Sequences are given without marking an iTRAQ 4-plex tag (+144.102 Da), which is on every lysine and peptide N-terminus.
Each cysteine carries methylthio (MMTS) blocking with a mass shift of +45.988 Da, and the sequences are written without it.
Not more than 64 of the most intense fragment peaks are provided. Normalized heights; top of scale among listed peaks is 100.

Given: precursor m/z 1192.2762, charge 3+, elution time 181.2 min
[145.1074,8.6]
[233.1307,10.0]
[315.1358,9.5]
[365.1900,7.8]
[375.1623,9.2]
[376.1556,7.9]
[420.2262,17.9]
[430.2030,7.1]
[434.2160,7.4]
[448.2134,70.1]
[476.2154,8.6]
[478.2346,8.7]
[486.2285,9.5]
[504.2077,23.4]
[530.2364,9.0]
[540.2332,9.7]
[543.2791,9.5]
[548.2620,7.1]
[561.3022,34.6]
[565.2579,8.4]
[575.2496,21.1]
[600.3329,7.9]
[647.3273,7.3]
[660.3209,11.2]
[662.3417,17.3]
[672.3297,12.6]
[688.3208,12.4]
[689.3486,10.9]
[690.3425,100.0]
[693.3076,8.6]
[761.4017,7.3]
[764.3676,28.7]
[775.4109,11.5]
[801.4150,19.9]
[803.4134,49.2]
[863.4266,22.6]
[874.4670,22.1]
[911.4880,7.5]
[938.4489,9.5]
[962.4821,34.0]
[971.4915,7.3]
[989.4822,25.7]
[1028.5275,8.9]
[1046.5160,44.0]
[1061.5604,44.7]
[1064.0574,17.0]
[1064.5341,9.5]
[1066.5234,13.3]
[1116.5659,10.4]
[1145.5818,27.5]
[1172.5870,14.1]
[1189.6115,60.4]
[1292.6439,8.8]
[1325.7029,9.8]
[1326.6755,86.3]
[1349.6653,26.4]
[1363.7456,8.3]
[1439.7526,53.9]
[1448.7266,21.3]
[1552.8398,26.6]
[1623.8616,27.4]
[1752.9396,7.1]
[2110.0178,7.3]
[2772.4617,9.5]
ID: SSEIEIADGVFGVPYNEALLHQVVVAQMAGMR (very strong)
Calculated mass: 3573.8082 Da; Precursor mass error: -0.4 ppm; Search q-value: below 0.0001; Protein's organism: Acidithiobacillus ferrooxidans; Stretches of unproven order: S1-E3, P14-N16, A29-R32
Ions assigned: whole tag = 145.11, HQV internal = 365.19, PYN internal = 375.16, a3 = 420.23, b3-H2O = 430.20, y4 = 434.22, b3 = 448.21, PYNE internal = 504.21, b4-H2O = 543.28, b4 = 561.30, y5 = 565.26, a5 = 662.34, b5-H2O = 672.33, b5 = 690.34, y6 = 693.31, y7 = 764.37, b6 = 803.41, y8 = 863.43, b7 = 874.47, y9 = 962.48, b8-H2O = 971.49, b8 = 989.48, b9 = 1046.52, y10 = 1061.56, y19^2+ = 1064.06, b10 = 1145.58, y11-NH3 = 1172.59, y11 = 1189.61, b11 = 1292.64, y12 = 1326.68, b12 = 1349.67, y13 = 1439.75, b13 = 1448.73, y14 = 1552.84, y15 = 1623.86, y16 = 1752.94, y19-NH3 = 2110.02

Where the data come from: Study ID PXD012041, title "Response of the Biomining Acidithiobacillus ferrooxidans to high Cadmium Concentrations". Taxon: Acidithiobacillus ferrooxidans ATCC 53993. Sample conditions: strain: ATCC 53993; material: cells; itraq mix: control (114), adapted to 100 mM CdSO4 (115), 60 min shock in 75 mM CdSO4 (116). Peptides were produced with trypsin as the protease. MS used: TripleTOF 5600.